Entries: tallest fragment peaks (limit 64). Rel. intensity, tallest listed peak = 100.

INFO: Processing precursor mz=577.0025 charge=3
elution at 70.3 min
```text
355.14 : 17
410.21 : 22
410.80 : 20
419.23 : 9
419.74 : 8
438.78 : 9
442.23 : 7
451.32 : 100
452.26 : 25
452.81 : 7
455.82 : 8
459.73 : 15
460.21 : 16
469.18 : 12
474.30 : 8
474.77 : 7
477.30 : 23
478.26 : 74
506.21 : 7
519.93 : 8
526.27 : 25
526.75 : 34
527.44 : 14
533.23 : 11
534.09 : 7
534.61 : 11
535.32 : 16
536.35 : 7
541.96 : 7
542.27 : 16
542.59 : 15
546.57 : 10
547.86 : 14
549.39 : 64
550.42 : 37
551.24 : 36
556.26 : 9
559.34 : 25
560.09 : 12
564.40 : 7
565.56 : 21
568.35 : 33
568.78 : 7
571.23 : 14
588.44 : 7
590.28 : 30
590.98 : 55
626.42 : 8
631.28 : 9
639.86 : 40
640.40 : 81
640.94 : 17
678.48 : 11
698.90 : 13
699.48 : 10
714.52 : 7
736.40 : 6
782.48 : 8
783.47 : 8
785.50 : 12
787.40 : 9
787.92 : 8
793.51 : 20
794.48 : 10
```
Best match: [+304.2071]-HFFTVDQVK[+304.2071] [confident]
Molecular formula: C69[13C]14H127N15[15N]4O20; Precursor mass error: +0.0 ppm; Share of listed intensity explained: 24%; Backbone bonds with an ion: 7 of 8; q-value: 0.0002; Observed mass: 1727.986 Da
Marked peaks:
```text
355.14 : 17 <unassigned>
410.21 : 22 <unassigned>
410.80 : 20 <unassigned>
419.23 : 9 <b(4)^2>
419.74 : 8 <unassigned>
438.78 : 9 <unassigned>
442.23 : 7 <b(1)>
451.32 : 100 <y(1)>
452.26 : 25 <y(1) M+1>
452.81 : 7 <unassigned>
455.82 : 8 <unassigned>
459.73 : 15 <unassigned>
460.21 : 16 <unassigned>
469.18 : 12 <unassigned>
474.30 : 8 <unassigned>
474.77 : 7 <unassigned>
477.30 : 23 <unassigned>
478.26 : 74 <unassigned>
506.21 : 7 <unassigned>
519.93 : 8 <unassigned>
526.27 : 25 <unassigned>
526.75 : 34 <b(6)^2>
527.44 : 14 <unassigned>
533.23 : 11 <unassigned>
534.09 : 7 <unassigned>
534.61 : 11 <unassigned>
535.32 : 16 <unassigned>
536.35 : 7 <unassigned>
541.96 : 7 <unassigned>
542.27 : 16 <unassigned>
542.59 : 15 <unassigned>
546.57 : 10 <unassigned>
547.86 : 14 <unassigned>
549.39 : 64 <unassigned>
550.42 : 37 <unassigned>
551.24 : 36 <unassigned>
556.26 : 9 <unassigned>
559.34 : 25 <unassigned>
560.09 : 12 <unassigned>
564.40 : 7 <unassigned>
565.56 : 21 <unassigned>
568.35 : 33 <unassigned>
568.78 : 7 <unassigned>
571.23 : 14 <unassigned>
588.44 : 7 <unassigned>
590.28 : 30 <b(7)^2>
590.98 : 55 <unassigned>
626.42 : 8 <unassigned>
631.28 : 9 <unassigned>
639.86 : 40 <b(8)^2>
640.40 : 81 <unassigned>
640.94 : 17 <unassigned>
678.48 : 11 <y(3)>
698.90 : 13 <unassigned>
699.48 : 10 <unassigned>
714.52 : 7 <unassigned>
736.40 : 6 <b(3)>
782.48 : 8 <unassigned>
783.47 : 8 <unassigned>
785.50 : 12 <unassigned>
787.40 : 9 <unassigned>
787.92 : 8 <unassigned>
793.51 : 20 <y(4)>
794.48 : 10 <y(4) M+1>
```

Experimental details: Source species: Streptomyces formicae. Sample conditions: material: whole-cell biomass; medium: SFM agar; time: 5 days growth. Proteins were digested with trypsin. The fragmentation method was CID, and the measurements were made on Orbitrap Eclipse. The fragment scans are low resolution (about ±0.5 m/z).